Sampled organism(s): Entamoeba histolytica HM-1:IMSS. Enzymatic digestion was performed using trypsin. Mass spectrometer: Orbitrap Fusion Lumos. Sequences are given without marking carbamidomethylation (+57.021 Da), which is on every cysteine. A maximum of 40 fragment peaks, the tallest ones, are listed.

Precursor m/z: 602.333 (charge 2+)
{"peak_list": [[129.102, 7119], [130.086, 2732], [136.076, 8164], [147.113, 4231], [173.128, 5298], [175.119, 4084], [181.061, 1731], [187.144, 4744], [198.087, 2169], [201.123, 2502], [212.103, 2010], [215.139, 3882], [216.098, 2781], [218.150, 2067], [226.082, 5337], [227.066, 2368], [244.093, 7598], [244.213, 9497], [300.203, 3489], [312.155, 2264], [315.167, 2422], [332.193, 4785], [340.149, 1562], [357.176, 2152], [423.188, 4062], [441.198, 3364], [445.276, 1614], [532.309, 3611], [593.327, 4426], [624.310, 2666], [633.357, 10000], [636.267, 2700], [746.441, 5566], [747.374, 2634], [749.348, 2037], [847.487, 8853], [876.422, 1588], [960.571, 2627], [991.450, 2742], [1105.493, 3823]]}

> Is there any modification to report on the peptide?
No, none to report.

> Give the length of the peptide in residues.
It contains 11 residues.

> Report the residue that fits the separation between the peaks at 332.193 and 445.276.
The gap is 113.083, which matches leucine or isoleucine (L/I), residue mass 113.084.

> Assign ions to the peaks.
147.113 (y1 +K) | 218.150 (y2 +A) | 332.193 (y3 +N) | 445.276 (y4 +I) | 532.309 (y5 +S) | 633.357 (y6 +T) | 746.441 (y7 +L) | 847.487 (y8 +T) | 960.571 (y9 +I) | 244.093 (b2 +QD) | 357.176 (b3 +I) | 129.102 (y1-H2O) | 130.086 (y1-NH3) | 201.123 (y2-NH3) | 315.167 (y3-NH3) | 226.082 (b2-H2O) | 227.066 (b2-NH3) | 340.149 (b3-NH3) | 441.198 (b4-NH3) | 216.098 (a2) | 593.327 (prec-H2O^2) | 187.144 (int. IT-CO) | 215.139 (int. IT)

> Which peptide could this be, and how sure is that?
QDITLTSINAK
How sure: 0.99
Next best: -